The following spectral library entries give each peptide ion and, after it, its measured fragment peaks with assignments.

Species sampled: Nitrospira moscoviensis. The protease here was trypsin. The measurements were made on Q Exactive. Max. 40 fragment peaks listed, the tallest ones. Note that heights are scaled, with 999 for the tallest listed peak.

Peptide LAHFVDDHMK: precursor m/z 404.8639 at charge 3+
(84.045 73) | (84.081 375) <imm. K-NH3> | (86.097 999) <imm. L/I> | (101.071 139) | (104.053 285) <imm. M> | (110.071 973) <imm. H>
(111.117 70) | (120.080 424) <imm. F> | (127.086 209) | (129.102 436) <y1-H2O+> | (130.086 245) <y1-NH3+> | (147.112 286) <y1+>
(157.132 150) <a2+> | (166.060 102) | (175.118 85) | (181.107 103) <internal-AH-CO> | (192.076 112) | (208.108 69) <y3++>
(209.102 348) <internal-AH> | (219.148 99) | (248.032 97) | (253.090 94) <internal-DH> | (257.138 80) <internal-HF-CO> | (265.622 80) <y4++>
(272.169 79) | (278.152 106) <y2+> | (285.133 133) <internal-HF> | (320.168 80) | (322.186 119) <b3+> | (343.490 98) <y8+++>
(356.169 78) <internal-AHF> | (368.116 77) <internal-DDH> | (415.209 87) <y3+> | (419.238 81) | (490.275 114) | (497.279 74)
(614.255 77) | (638.371 70) | (645.263 94) <y5+> | (891.397 93) <y7+>
Probability correct: 99%

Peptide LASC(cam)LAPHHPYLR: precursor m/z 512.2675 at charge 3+
(110.071 453) <imm. H> | (129.102 62) | (131.081 62) | (133.042 134) <imm. C(cam)> | (157.133 854) <a2+> | (166.060 62)
(175.118 201) <y1+> | (185.128 497) <b2+> | (207.123 118) <internal-PH-CO> | (213.032 79) | (220.074 72) <internal-SC(cam)-CO> | (235.118 480) <internal-PH>
(246.125 139) <internal-C(cam)L-CO> | (248.069 388) <internal-SC(cam)> | (270.144 199) | (274.121 79) <internal-C(cam)L> | (274.662 71) <y4++> | (275.124 137) <internal-HH>
(301.093 135) <internal-ASC(cam)-H2O> | (319.104 104) <internal-ASC(cam)> | (343.190 133) <y5++> | (345.157 69) <internal-C(cam)LA> | (361.153 248) <internal-SC(cam)L> | (372.177 160) <internal-PHH>
(411.720 233) <y6++> | (416.712 62) <b8-H2O++> | (432.188 95) <b4+> | (460.246 372) <y7++> | (495.764 145) <y8++> | (548.317 999) <y4+>
(552.303 100) <y9++> | (675.836 111) <y11++> | (685.375 482) <y5+> | (775.355 64) | (822.430 147) <y6+> | (919.485 840) <y7+>
(921.478 71) | (990.521 197) <y8+> | (991.509 105) | (1103.580 65)
Probability correct: 99%

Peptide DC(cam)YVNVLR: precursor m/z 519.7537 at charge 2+
(72.081 64) <imm. V> | (86.097 53) <imm. L/I> | (88.040 194) <a1+> | (98.024 30) | (115.050 40) | (116.016 42)
(133.043 48) <imm. C(cam)> | (133.060 999) | (136.075 533) <imm. Y> | (158.091 28) <y1-NH3+> | (159.076 162) | (175.118 285) <y1+>
(185.055 27) | (186.123 37) <internal-VN-CO> | (213.032 28) | (214.118 95) <internal-VN> | (234.053 57) | (235.143 62) <internal-YV-CO>
(242.011 52) | (248.069 161) <a2+> | (259.037 125) | (263.136 29) <internal-YV> | (271.175 96) <y2-NH3+> | (276.064 469) <b2+>
(288.202 100) <y2+> | (296.104 59) | (299.061 39) | (302.112 32) | (313.186 42) <internal-VNV> | (348.118 120)
(370.243 26) <y3-NH3+> | (377.180 90) <internal-YVN> | (387.269 59) <y3+> | (439.127 47) <b3+> | (448.252 26) | (476.251 30) <internal-YVNV>
(484.286 63) <y4-NH3+> | (501.312 378) <y4+> | (600.380 488) <y5+> | (763.443 588) <y6+>
Probability correct: 99%

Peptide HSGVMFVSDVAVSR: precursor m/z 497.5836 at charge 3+
(104.053 198) <imm. M> | (110.071 715) <imm. H> | (112.086 85) <imm. R-NH3> | (113.400 96) | (117.583 133) | (120.080 999) <imm. F>
(122.543 92) | (129.102 278) | (130.065 149) | (136.075 495) | (147.112 90) | (156.077 113)
(175.118 552) <y1+> | (209.038 90) | (214.118 105) | (222.786 89) | (228.133 169) | (267.114 197)
(285.155 277) | (288.200 103) | (301.031 87) | (339.204 110) | (366.157 111) | (381.188 131) <b4+>
(384.223 156) | (432.253 282) <y4+> | (512.224 186) <b5+> | (531.322 210) <y5+> | (622.298 147) | (646.350 170) <y6+>
(659.288 233) <b6+> | (733.377 146) <y7+>
Probability correct: 99%